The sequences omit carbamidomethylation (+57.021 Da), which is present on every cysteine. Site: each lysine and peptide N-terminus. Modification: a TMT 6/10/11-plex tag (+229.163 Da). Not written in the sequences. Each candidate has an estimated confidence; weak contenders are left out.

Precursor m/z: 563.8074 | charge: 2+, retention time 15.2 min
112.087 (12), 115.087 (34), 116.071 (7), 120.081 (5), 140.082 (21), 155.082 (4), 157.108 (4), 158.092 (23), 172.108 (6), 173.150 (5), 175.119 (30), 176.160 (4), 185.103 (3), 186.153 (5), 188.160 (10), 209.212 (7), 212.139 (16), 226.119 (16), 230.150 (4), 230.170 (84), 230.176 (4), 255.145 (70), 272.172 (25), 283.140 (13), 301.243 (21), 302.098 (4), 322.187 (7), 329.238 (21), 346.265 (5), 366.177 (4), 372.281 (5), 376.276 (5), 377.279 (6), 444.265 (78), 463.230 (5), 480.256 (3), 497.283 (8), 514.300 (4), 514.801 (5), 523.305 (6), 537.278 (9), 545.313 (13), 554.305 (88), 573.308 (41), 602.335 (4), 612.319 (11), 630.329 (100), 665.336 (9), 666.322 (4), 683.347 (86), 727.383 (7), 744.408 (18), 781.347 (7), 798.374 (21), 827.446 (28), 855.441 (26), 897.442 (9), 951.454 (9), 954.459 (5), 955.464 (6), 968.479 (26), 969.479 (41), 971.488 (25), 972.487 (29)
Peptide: VDEGPQPR (99%)
Modifications: only the fixed ones | Elemental formula: C45[13C]4H80N13[15N]O16 | Explained intensity: 71% | Bonds covered: 7 of 7 | Protein: Opioid growth factor receptor (OGFR, Q9NZT2) | Taxon: Homo sapiens | Precursor neutral mass: 1125.600 Da | Order taken from the database: none
Annotated peaks: 112.09 immonium R-NH3, 155.08 internal GP, 157.11 y1-H2O, 158.09 y1-NH3, 175.12 y1, 226.12 internal PQ, 230.17 intact tag, 255.15 y2-NH3, 272.17 y2, 283.14 internal GPQ, 301.24 a1, 302.10 internal DEG, 329.24 b1, 444.27 b2, 480.26 y4-NH3, 497.28 y4, 537.28 y5-NH3, 545.31 a3, 554.31 y5, 573.31 b3, 602.34 a4, 612.32 b4-H2O, 630.33 b4, 665.34 y6-H2O, 666.32 y6-NH3, 683.35 y6, 727.38 b5, 781.35 y7-NH3, 798.37 y7, 827.45 a6, 855.44 b6

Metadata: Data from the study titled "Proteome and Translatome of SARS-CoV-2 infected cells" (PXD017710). Species sampled: Homo sapiens. Recorded for this sample: run type: fraction series; material: cells; fraction: 1. Protease: trypsin. Spectra from Q Exactive HF, fragmentation method HCD.